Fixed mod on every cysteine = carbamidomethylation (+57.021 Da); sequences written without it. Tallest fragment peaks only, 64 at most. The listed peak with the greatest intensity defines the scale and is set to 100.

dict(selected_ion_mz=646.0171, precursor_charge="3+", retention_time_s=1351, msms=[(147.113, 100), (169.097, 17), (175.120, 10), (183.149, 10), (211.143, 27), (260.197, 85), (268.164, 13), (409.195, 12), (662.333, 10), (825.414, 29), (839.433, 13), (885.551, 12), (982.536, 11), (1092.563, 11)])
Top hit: HRDLGTQENNIRLELK
How sure: 90%
Mods: none
Chemical formula: C81H138N28O27
Calculated monoisotopic mass: 1935.0286 Da
Protein match: DNA-directed RNA polymerase subunit beta' (rpoC, A0AAJ5VCT3)
Protein positions: 145-160
Precursor neutral mass: 1935.029 Da
Assignments: y1 (147.113), y2 (260.197), b3 (409.195), b6-H2O (662.333), y7 (885.551)

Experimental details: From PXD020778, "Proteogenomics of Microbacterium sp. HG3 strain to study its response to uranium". Sampled organism(s): Microbacterium sp. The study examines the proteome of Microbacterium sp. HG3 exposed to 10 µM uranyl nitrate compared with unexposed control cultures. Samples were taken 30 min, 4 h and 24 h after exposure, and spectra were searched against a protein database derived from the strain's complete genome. Sample conditions: strain: HG3. The peptides result from digestion with trypsin. Note that the instrument was Q Exactive HF.